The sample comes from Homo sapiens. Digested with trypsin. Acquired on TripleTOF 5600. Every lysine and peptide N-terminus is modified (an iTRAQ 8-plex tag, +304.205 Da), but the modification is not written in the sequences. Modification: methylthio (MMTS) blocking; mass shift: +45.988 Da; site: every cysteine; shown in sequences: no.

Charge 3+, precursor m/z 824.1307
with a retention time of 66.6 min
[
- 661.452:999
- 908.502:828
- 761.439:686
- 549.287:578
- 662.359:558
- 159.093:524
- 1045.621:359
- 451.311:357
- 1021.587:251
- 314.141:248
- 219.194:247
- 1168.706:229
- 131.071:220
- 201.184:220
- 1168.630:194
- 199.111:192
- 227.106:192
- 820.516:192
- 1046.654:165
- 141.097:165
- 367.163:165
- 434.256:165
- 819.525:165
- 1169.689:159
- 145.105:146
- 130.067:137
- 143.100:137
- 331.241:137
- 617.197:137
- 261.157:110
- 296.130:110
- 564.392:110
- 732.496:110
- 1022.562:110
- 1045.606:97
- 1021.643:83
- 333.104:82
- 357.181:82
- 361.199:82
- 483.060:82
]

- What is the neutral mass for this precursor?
  2469.370 Da, found by subtracting 1.00728 from the m/z and multiplying the difference by 3.

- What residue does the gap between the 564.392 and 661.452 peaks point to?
  The spacing of 97.060 matches proline (P), whose residue mass is 97.053.

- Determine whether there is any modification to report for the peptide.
  Negative.

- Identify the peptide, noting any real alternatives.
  {"EDLVFIFWAPESAPLK": "99%"}

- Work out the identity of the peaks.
  Imm-W	159.09
b1	434.26
y1	451.31
b2	549.29
y2	564.39
y3	661.45
b3	662.36
y4	732.50
b4	761.44
y5	819.53
b5	908.50
b6	1021.59
y7	1045.62